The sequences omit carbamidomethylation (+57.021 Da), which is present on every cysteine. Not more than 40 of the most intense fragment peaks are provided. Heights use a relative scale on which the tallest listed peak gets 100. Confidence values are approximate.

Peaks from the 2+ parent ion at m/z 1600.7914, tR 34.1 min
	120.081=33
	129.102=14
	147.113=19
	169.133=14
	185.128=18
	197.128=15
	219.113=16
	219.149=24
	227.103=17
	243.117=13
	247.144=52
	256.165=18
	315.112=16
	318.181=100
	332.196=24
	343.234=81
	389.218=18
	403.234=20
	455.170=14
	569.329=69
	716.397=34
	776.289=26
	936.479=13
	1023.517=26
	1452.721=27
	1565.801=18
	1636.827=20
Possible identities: {"VFALAPGCGTTSDSTVALGCLVSGYFPEPVK": "90%"}
Formula: C143H222N34O45S2; Mass error: +3.5 ppm; Backbone bonds with an ion: 11 of 30; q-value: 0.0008; Measured neutral mass: 3199.568 Da; Stretches of unproven order: V1-F2, L4-V16, G19-V22, G24-Y25, P27-E28, P29-V30
Ions assigned: 120.081 -> F immonium, 129.102 -> y1-H2O, 147.113 -> y1, 169.133 -> int PV-CO, 185.128 -> int AL, 197.128 -> int PV, 219.113 -> int FA, 219.149 -> a2, 227.103 -> int PE, 247.144 -> b2, 256.165 -> int ALA, 315.112 -> int PGC, 318.181 -> b3, 332.196 -> int FAL, 343.234 -> y3, 403.234 -> int FALA, 569.329 -> y5, 716.397 -> y6, 936.479 -> y8, 1023.517 -> y9, 1452.721 -> y13, 1565.801 -> y14, 1636.827 -> y15

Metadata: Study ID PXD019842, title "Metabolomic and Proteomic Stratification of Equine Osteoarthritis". Sample species: Equus caballus. Conditions of this sample: material: synovial fluid; extract: ProteoMiner depleted. Enzymatic digestion was performed using trypsin. Acquisition was done on Q Exactive.